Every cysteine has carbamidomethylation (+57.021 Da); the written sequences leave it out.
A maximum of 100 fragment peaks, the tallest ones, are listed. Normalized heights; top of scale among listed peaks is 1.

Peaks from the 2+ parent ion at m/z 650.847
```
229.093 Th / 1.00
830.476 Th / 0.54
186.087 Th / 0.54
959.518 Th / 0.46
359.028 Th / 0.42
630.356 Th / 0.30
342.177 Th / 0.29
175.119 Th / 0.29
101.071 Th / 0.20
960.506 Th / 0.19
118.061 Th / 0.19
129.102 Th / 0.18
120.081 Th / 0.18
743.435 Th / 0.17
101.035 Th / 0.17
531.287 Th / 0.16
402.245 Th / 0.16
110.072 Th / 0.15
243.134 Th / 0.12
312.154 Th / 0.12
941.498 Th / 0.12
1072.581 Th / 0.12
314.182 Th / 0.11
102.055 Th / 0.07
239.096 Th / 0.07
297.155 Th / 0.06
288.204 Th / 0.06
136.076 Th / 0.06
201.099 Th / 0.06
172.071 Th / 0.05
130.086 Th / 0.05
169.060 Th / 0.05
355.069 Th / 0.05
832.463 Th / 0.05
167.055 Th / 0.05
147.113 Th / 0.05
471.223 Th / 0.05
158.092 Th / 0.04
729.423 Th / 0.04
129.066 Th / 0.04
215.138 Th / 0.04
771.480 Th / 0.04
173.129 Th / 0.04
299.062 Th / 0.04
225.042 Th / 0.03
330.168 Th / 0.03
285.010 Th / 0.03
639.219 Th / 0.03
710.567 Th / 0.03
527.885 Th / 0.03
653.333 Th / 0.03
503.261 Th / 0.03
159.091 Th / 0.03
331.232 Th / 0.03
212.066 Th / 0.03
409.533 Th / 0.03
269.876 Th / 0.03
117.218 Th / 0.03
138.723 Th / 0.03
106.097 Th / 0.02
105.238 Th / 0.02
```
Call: (carb)-GQLESIVENIR - confident
Modified residues: carbamylation on the N-terminus
Share of listed intensity explained: 61%
Cleavages seen: 10 of 10
Source protein: ATP-dependent 6-phosphofructokinase, liver type (PFKL, P17858)
Species: Homo sapiens
Ions assigned: 175.12 (y1), 288.20 (y2), 402.25 (y3), 531.29 (y4), 630.36 (y5), 743.44 (y6), 830.48 (y7), 959.52 (y8), 1072.58 (y9), 101.04 (b1), 229.09 (b2), 342.18 (b3), 471.22 (b4), 158.09 (y1-17), 941.50 (y8-18), 212.07 (b2-17), 653.33 (b6-18), 201.10 (a2), 314.18 (a3), 215.14 (int(LE-28)), 243.13 (int(LE)), 312.15 (int(LES-18)), 330.17 (int(LES)), 101.07 (Q immonium), 102.06 (E immonium)

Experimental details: Source organism: Homo sapiens. Experimental condition: material: lung tissue; clinical group: lung squamous cell carcinoma tumor; method: label-free LC-MS/MS, Q Exactive, basic reversed-phase fractionation; fraction: bRPLC fraction 04. Digestion protease: trypsin. Ions fragmented via HCD.